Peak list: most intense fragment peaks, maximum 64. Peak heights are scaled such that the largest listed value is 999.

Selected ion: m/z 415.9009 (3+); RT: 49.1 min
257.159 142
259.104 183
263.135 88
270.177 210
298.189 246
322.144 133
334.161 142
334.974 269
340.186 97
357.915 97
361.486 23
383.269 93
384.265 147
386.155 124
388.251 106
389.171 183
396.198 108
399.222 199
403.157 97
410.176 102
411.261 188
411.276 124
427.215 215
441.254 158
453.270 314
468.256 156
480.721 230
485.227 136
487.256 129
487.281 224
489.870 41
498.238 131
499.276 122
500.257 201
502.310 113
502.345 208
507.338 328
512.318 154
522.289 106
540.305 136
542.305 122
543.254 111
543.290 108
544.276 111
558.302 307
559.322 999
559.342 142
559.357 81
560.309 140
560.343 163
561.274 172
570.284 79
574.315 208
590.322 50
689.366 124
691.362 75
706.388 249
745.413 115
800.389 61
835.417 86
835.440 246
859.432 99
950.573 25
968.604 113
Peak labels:
m/z 257.16: y2-H2O
m/z 270.18: a3
m/z 340.19: internal PIE
m/z 383.27: a4
m/z 388.25: y3
m/z 411.26: b4
m/z 487.26: internal PIEF
m/z 522.29: b5-H2O
m/z 540.31: b5
m/z 544.28: internal PIEFG
m/z 559.32: y5
m/z 689.37: y6-NH3
m/z 706.39: y6
m/z 835.44: y7
Proposed sequence: LSPIEFGNLQK, probable
PTMs: none | Formula: C57H92N14O17 | Calculated monoisotopic mass: 1244.6765 Da | Cleavages seen: 4 of 10 | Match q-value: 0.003 | Observed mass: 1244.681 Da | Order taken from the database: L1-I4, G7-N8, L9-K11

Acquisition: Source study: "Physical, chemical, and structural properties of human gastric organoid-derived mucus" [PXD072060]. Organisms in this study: Homo sapiens and Sus scrofa domesticus. Digestion enzyme: trypsin. Note that the instrument was Bruker Daltonics timsTOF series.